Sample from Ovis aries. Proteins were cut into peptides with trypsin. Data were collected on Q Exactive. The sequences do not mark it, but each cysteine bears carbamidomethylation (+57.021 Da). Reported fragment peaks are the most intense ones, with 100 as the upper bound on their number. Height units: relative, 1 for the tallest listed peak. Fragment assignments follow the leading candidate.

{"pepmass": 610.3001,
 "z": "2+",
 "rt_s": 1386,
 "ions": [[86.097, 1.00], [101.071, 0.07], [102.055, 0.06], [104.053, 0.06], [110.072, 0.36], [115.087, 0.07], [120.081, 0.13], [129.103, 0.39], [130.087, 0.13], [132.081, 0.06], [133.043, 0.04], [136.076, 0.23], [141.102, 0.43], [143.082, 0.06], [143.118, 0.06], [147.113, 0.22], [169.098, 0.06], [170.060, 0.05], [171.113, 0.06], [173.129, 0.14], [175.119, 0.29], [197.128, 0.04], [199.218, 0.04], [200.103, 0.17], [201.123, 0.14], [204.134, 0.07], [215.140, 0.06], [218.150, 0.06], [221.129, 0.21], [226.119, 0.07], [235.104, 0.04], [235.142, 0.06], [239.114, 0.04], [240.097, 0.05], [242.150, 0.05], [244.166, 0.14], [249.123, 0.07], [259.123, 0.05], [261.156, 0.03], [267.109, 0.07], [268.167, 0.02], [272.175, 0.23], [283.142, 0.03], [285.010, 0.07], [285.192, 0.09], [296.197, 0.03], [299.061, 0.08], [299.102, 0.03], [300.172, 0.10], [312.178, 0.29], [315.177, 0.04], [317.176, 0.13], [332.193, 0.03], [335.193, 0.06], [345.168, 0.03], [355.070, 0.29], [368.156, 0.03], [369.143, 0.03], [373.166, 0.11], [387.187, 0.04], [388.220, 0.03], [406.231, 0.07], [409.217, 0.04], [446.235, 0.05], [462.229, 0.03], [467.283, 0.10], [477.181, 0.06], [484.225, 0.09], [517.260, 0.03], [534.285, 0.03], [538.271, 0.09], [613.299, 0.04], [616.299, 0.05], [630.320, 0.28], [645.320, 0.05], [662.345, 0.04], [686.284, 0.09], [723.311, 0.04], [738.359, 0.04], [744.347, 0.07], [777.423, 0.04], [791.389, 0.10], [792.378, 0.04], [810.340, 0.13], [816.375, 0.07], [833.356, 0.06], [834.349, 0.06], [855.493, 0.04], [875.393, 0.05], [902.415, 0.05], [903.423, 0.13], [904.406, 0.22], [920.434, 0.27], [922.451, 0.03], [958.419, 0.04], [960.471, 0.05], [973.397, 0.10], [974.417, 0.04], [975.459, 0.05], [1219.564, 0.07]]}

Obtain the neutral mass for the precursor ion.
1218.586 Da, obtained as 2 × (m/z − 1.00728).

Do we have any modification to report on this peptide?
No, nothing to report.

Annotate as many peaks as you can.
86.097 imm. L/I; 129.103 y1-H2O; 920.434 y8; 272.175 a2; 147.113 y1; 130.087 y1-NH3; 791.389 y7; 300.172 b2; 101.071 imm. Q; 406.231 y4; 102.055 imm. E; 335.193 y3; 645.320 y6-NH3; 902.415 y8-H2O; 662.345 y6; 534.285 y5; 517.260 y5-NH3; 388.220 y4-H2O

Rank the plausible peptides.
{"LWEEQQATSK": "very strong"}

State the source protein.
PRKCSH beta subunit of glucosidase II (PRKCSH, A0AC11D1A6), residues 293 to 302 (shared; other genes: 1).

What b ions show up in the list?
b2.